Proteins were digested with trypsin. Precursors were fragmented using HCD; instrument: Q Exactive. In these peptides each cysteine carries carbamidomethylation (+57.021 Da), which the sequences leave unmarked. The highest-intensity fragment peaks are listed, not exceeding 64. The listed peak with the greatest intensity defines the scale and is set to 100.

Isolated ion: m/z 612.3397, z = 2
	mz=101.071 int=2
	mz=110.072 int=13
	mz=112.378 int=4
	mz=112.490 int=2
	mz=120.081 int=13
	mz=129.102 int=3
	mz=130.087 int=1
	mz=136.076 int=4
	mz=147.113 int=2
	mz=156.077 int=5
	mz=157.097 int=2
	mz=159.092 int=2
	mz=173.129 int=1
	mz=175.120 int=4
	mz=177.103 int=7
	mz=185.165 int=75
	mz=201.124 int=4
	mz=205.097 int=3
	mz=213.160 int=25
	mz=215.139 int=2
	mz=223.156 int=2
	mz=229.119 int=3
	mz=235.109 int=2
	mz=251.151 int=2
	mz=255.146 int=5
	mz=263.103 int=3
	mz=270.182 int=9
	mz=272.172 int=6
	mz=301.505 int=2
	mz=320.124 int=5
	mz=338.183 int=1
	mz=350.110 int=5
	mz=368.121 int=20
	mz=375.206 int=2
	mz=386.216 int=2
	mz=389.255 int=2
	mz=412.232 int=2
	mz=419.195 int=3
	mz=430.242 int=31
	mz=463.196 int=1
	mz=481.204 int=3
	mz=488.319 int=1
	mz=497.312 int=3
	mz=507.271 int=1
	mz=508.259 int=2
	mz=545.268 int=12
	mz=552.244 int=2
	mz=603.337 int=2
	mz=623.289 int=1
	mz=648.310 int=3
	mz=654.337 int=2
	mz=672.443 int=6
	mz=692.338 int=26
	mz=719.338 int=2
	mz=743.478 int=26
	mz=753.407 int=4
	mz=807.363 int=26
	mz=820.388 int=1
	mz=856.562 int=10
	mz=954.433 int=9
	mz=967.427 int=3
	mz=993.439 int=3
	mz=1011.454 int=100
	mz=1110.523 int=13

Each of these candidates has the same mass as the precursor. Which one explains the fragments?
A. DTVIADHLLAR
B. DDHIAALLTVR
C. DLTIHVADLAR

Option B. b and y ions matched in the spectrum: 1 for A, 9 for B and 2 for C.

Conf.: 99%
Ion assignments:
110.072,H immonium
175.120,y1
350.110,b3-H2O
368.121,b3
463.196,b4-H2O
481.204,b4
488.319,y4
497.312,y9^2
552.244,b5
603.337,precursor-H2O^2
672.443,y6
743.478,y7
856.562,y8